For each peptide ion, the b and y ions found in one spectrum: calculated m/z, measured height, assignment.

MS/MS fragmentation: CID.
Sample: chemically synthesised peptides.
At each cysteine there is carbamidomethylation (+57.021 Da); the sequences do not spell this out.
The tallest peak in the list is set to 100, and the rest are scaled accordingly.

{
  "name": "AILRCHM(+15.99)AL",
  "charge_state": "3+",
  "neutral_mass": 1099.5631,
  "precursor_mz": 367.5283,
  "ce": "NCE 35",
  "peaks": [[132.102, 1, "y1"], [185.128, 8, "b2"], [203.139, 1, "y2"], [227.660, 1, "b4 2+"], [298.213, 1, "b3"], [307.676, 1, "b5 2+"], [324.136, 2, "y5 2+"], [350.174, 1, "y3"], [402.186, 2, "y6 2+"], [449.723, 2, "b7 2+"], [454.314, 1, "b4"], [458.728, 100, "y7 2+"], [485.241, 21, "b8 2+"], [515.270, 6, "y8 2+"], [614.344, 1, "b5"], [647.264, 1, "y5"], [751.403, 1, "b6"]]
}

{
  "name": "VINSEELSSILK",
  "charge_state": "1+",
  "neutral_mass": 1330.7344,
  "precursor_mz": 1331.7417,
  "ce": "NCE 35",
  "peaks": [[460.313, 48, "y4"], [543.277, 16, "b5"], [547.345, 58, "y5"], [660.429, 64, "y6"], [672.320, 61, "b6"], [785.404, 100, "b7"], [789.472, 67, "y7"], [872.436, 41, "b8"], [918.514, 21, "y8"], [959.468, 23, "b9"], [1005.546, 40, "y9"], [1072.552, 33, "b10"], [1119.589, 57, "y10"], [1185.636, 39, "b11"], [1232.673, 9, "y11"]]
}

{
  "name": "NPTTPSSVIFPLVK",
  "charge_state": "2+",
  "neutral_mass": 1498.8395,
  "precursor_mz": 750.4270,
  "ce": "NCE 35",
  "peaks": [[212.103, 1, "b2"], [246.181, 1, "y2"], [313.151, 2, "b3"], [359.265, 1, "y3"], [408.273, 1, "y7 2+"], [414.198, 9, "b4"], [451.789, 1, "y8 2+"], [456.318, 10, "y4"], [495.305, 1, "y9 2+"], [511.251, 1, "b5"], [543.832, 17, "y10 2+"], [594.355, 2, "y11 2+"], [598.283, 1, "b6"], [603.386, 8, "y5"], [644.879, 1, "y12 2+"], [685.315, 1, "b7"], [693.406, 11, "y13 2+"], [716.471, 6, "y6"], [784.384, 2, "b8"], [815.539, 3, "y7"], [897.468, 3, "b9"], [902.571, 2, "y8"], [989.603, 2, "y9"], [1044.536, 4, "b10"], [1086.656, 100, "y10"], [1141.589, 1, "b11"], [1187.703, 13, "y11"], [1254.673, 1, "b12"], [1288.751, 3, "y12"], [1353.741, 1, "b13"]]
}

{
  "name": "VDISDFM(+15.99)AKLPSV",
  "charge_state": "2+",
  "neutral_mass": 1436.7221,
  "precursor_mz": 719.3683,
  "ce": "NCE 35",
  "peaks": [[205.118, 1, "y2"], [215.103, 1, "b2"], [302.171, 40, "y3"], [307.697, 1, "y6 2+"], [328.187, 2, "b3"], [381.215, 1, "y7 2+"], [415.219, 11, "b4"], [415.255, 11, "y4"], [454.749, 1, "y8 2+"], [512.244, 2, "b9 2+"], [512.263, 2, "y9 2+"], [530.246, 3, "b5"], [543.350, 9, "y5"], [555.779, 1, "y10 2+"], [568.786, 2, "b10 2+"], [612.321, 10, "y11 2+"], [614.387, 8, "y6"], [617.313, 6, "b11 2+"], [660.829, 7, "b12 2+"], [669.834, 2, "y12 2+"], [677.314, 3, "b6"], [761.423, 6, "y7"], [824.349, 5, "b7"], [895.387, 8, "b8"], [908.491, 7, "y8"], [1023.482, 21, "b9"], [1023.518, 21, "y9"], [1110.550, 8, "y10"], [1136.566, 100, "b10"], [1223.634, 1, "y11"], [1233.618, 1, "b11"], [1320.650, 1, "b12"], [1338.661, 1, "y12"]]
}

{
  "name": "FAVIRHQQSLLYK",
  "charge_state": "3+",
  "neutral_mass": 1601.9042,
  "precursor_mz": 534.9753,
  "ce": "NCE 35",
  "peaks": [[212.134, 1, "y3 2+"], [219.113, 11, "b2"], [268.676, 1, "y4 2+"], [294.187, 1, "b5 2+"], [310.176, 3, "y2"], [312.192, 1, "y5 2+"], [318.181, 4, "b3"], [362.716, 1, "b6 2+"], [376.221, 1, "y6 2+"], [423.260, 3, "y3"], [426.746, 4, "b7 2+"], [431.265, 5, "b4"], [440.250, 3, "y7 2+"], [490.775, 4, "b8 2+"], [508.780, 4, "y8 2+"], [586.830, 8, "y9 2+"], [587.366, 6, "b5"], [590.833, 6, "b10 2+"], [623.376, 3, "y5"], [643.372, 25, "y10 2+"], [647.375, 16, "b11 2+"], [692.907, 100, "y11 2+"], [724.425, 6, "b6"], [728.425, 36, "y12 2+"], [728.907, 36, "b12 2+"], [751.435, 2, "y6"], [852.484, 1, "b7"], [879.493, 1, "y7"], [980.542, 1, "b8"], [1016.552, 1, "y8"], [1067.574, 1, "b9"], [1180.659, 1, "b10"], [1293.743, 1, "b11"]]
}

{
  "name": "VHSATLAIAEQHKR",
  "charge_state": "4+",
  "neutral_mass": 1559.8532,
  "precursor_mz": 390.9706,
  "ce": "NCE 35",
  "peaks": [[119.071, 1, "b2 2+"], [147.429, 1, "y3 3+"], [152.111, 1, "y2 2+"], [175.119, 2, "y1"], [190.115, 1, "y4 3+"], [198.106, 1, "b4 2+"], [220.640, 1, "y3 2+"], [233.130, 1, "y5 3+"], [237.135, 1, "b2"], [248.629, 2, "b5 2+"], [256.809, 1, "y6 3+"], [284.669, 2, "y4 2+"], [294.503, 27, "y7 3+"], [303.214, 1, "y2"], [305.171, 6, "b6 2+"], [318.182, 45, "y8 3+"], [324.167, 1, "b3"], [340.690, 20, "b7 2+"], [349.191, 8, "y5 2+"], [355.877, 12, "y9 3+"], [384.709, 36, "y6 2+"], [395.204, 1, "b4"], [397.232, 2, "b8 2+"], [413.239, 1, "y11 3+"], [420.223, 1, "b12 3+"], [432.751, 2, "b9 2+"], [440.273, 2, "y3"], [441.251, 100, "y7 2+"], [442.249, 32, "y12 3+"], [476.770, 65, "y8 2+"], [487.936, 1, "y13 3+"], [496.251, 16, "b5"], [497.272, 4, "b10 2+"], [533.312, 6, "y9 2+"], [561.301, 9, "b11 2+"], [568.331, 2, "y4"], [583.836, 1, "y10 2+"], [609.336, 18, "b6"], [619.354, 1, "y11 2+"], [680.373, 13, "b7"], [697.374, 1, "y5"], [731.400, 1, "y13 2+"], [768.411, 1, "y6"], [793.457, 1, "b8"], [864.494, 1, "b9"]]
}

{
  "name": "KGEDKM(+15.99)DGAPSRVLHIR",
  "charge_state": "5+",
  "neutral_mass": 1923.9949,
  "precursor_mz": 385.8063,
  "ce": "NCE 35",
  "peaks": [[142.425, 1, "y3 3+"], [144.605, 1, "y2 2+"], [158.087, 1, "b3 2+"], [175.119, 3, "y1"], [180.120, 1, "y4 3+"], [186.124, 1, "b2"], [186.768, 2, "b5 3+"], [213.135, 3, "y3 2+"], [213.143, 3, "y5 3+"], [215.600, 1, "b4 2+"], [269.677, 1, "y4 2+"], [274.122, 1, "b7 3+"], [279.648, 1, "b5 2+"], [288.203, 19, "y2"], [293.129, 2, "b8 3+"], [294.187, 1, "y7 3+"], [315.166, 5, "b3"], [326.538, 87, "y8 3+"], [349.159, 1, "b10 3+"], [350.217, 4, "y9 3+"], [353.165, 2, "b6 2+"], [369.224, 10, "y10 3+"], [378.169, 1, "b11 3+"], [407.567, 12, "y11 3+"], [410.679, 23, "b7 2+"], [425.262, 5, "y3"], [430.193, 21, "b4"], [430.203, 21, "b12 3+"], [439.190, 16, "b8 2+"], [440.777, 9, "y7 2+"], [456.579, 13, "y12 3+"], [463.226, 2, "b13 3+"], [474.708, 4, "b9 2+"], [489.304, 100, "y8 2+"], [499.277, 3, "y13 3+"], [500.921, 6, "b14 3+"], [523.235, 1, "b10 2+"], [524.822, 4, "y9 2+"], [537.619, 24, "y14 3+"], [546.607, 3, "b15 3+"], [553.333, 9, "y10 2+"], [558.288, 6, "b5"], [566.751, 1, "b11 2+"], [580.633, 1, "y15 3+"], [584.302, 1, "b16 3+"], [610.847, 4, "y11 2+"], [637.414, 1, "y5"], [684.364, 1, "y12 2+"], [694.335, 1, "b13 2+"], [705.324, 1, "b6"], [748.412, 1, "y13 2+"], [750.877, 1, "b14 2+"], [793.516, 1, "y6"], [819.407, 1, "b15 2+"], [820.351, 1, "b7"], [877.372, 1, "b8"], [948.409, 1, "b9"]]
}

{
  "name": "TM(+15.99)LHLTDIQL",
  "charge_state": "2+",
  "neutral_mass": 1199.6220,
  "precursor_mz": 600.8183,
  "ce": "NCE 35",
  "peaks": [[249.090, 1, "b2"], [260.160, 7, "y2"], [357.186, 2, "b6 2+"], [362.174, 1, "b3"], [373.245, 2, "y3"], [414.700, 1, "b7 2+"], [420.235, 1, "y7 2+"], [471.242, 9, "b8 2+"], [488.271, 3, "y4"], [499.233, 1, "b4"], [535.271, 100, "b9 2+"], [550.294, 1, "y9 2+"], [589.319, 1, "y5"], [612.317, 2, "b5"], [702.403, 1, "y6"], [713.365, 3, "b6"], [828.392, 6, "b7"], [839.462, 1, "y7"], [941.476, 28, "b8"], [952.546, 1, "y8"], [1069.535, 3, "b9"]]
}